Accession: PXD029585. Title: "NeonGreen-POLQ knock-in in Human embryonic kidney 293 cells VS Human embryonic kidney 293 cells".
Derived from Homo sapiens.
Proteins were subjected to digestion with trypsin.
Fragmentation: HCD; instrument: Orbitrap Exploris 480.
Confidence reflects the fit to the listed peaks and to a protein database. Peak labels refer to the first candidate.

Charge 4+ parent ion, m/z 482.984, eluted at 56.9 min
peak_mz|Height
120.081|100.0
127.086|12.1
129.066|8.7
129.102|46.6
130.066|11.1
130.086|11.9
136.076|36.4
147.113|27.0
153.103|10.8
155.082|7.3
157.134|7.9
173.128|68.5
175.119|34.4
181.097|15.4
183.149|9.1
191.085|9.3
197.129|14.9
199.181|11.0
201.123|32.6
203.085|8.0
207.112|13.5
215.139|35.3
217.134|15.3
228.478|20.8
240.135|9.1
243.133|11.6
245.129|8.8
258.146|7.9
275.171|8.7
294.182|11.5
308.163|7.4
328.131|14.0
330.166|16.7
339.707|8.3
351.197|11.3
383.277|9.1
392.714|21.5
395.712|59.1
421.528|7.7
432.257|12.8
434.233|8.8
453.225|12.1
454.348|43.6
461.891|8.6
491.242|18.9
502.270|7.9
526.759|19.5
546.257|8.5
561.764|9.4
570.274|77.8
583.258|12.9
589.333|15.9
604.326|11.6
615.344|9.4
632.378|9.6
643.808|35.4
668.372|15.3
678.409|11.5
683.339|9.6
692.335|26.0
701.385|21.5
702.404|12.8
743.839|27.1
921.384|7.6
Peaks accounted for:
175.12 y1 +R
432.26 y3 +KE
395.71 y6 2+ +SRD
453.23 y7 2+ +D
526.76 y8 2+ +F
570.27 y9 2+ +S
643.81 y10 2+ +F
692.34 y11 2+ +P
461.89 y11 3+
743.84 y12 2+ +C
201.12 b2 +TV
330.17 b3 +E
546.26 b5 +IC
561.76 y9-NH3 2+
173.13 a2
215.14 internal-EI-CO
217.13 internal-PF-CO
240.14 internal-KE-H2O
243.13 internal-EI
245.13 internal-PF
258.15 internal-KE
120.08 immonium F
Match: TVEICPFSFDSRDKER, probability 99%
Mods: none; Chemical formula: C83H129N23O28S; Theoretical neutral mass: 1927.9098 Da; Cleavages seen: 11 of 15; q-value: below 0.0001; From protein: Targeting protein for Xklp2 (TPX2, Q9ULW0); Species: Homo sapiens; Neutral mass: 1927.907 Da